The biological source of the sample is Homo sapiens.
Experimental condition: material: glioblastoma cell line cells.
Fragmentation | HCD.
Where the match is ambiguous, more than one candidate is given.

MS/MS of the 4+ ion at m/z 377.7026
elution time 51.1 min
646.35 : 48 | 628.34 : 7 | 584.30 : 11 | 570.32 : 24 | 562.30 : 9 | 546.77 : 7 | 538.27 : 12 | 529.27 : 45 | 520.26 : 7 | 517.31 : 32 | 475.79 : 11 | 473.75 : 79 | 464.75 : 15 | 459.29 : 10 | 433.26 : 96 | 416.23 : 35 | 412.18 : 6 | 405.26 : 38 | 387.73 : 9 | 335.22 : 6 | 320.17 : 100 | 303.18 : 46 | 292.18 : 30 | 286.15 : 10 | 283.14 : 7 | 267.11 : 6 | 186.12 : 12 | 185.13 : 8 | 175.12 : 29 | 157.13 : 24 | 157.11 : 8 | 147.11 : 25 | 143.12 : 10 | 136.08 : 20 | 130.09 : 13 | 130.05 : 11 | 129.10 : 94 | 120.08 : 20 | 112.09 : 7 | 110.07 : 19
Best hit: RYLEN[+0.9840]GKETLQR
Certainty: confident, 99%
Modifications: deamidation on N5; Molecular formula: C64H106N20O22; Error: +1.5 ppm; Backbone bonds with an ion: 10 of 11; Residues the ladder does not order: R1-Y2
Fragment matches:
646.35 : 48 (y5) | 628.34 : 7 (y5-18) | 584.30 : 11 (?) | 570.32 : 24 (?) | 562.30 : 9 (b4) | 546.77 : 7 (b9(2+)) | 538.27 : 12 (y9(2+)) | 529.27 : 45 (y9-18(2+)) | 520.26 : 7 (?) | 517.31 : 32 (y4) | 475.79 : 11 (?) | 473.75 : 79 (y8(2+)) | 464.75 : 15 (y8-18(2+)) | 459.29 : 10 (?) | 433.26 : 96 (b3) | 416.23 : 35 (y7(2+)) | 412.18 : 6 (?) | 405.26 : 38 (a3) | 387.73 : 9 (y6(2+)) | 335.22 : 6 (?) | 320.17 : 100 (b2) | 303.18 : 46 (y2) | 292.18 : 30 (a2) | 286.15 : 10 (y2-17) | 283.14 : 7 (?) | 267.11 : 6 (?) | 186.12 : 12 (GK internal) | 185.13 : 8 (?) | 175.12 : 29 (y1) | 157.13 : 24 (?) | 157.11 : 8 (y1-18) | 147.11 : 25 (?) | 143.12 : 10 (?) | 136.08 : 20 (Y immonium) | 130.09 : 13 (?) | 130.05 : 11 (?) | 129.10 : 94 (?) | 120.08 : 20 (?) | 112.09 : 7 (R-17 immonium) | 110.07 : 19 (?)